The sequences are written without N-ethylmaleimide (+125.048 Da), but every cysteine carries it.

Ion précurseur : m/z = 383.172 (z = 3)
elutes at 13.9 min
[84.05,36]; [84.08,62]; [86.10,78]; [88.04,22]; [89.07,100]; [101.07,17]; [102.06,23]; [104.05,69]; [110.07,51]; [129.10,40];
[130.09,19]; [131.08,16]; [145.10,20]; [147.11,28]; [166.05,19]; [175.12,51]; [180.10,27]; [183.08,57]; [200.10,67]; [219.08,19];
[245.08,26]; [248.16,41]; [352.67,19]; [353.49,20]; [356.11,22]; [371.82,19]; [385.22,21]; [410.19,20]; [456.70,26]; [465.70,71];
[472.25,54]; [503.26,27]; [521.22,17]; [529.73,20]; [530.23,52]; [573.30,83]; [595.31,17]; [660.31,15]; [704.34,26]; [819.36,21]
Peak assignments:
84.05 → immonium E-18
84.08 → immonium K-17
88.04 → immonium D
101.07 → immonium Q
102.06 → immonium E
104.05 → immonium M
110.07 → immonium H
129.10 → y1-18
130.09 → y1-17
147.11 → y1
183.08 → b2-17
200.10 → b2
245.08 → int ED
248.16 → y2
352.67 → y6^2+
385.22 → y3
410.19 → y7^2+
465.70 → y8-18^2+
472.25 → y4
529.73 → y9-18^2+
530.23 → y9-17^2+
573.30 → y5
704.34 → y6
819.36 → y7
Assignment: AQEDMTSHTK
Match probability: 0.99
Competing matches: none found
Modified residues: none | Elemental formula: C45H74N14O19S | Calculated mass: 1146.4975 Da | Bonds covered: 8 of 9 | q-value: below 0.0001 | Precursor neutral mass: 1146.494 Da

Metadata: Organism(s): Drosophila melanogaster. Sample conditions: strain: S2R+; material: cells; genotype: control knockdown (lacZ dsRNA). Digestion of the proteins employed trypsin. Which instrument and fragmentation? Q Exactive Plus and HCD.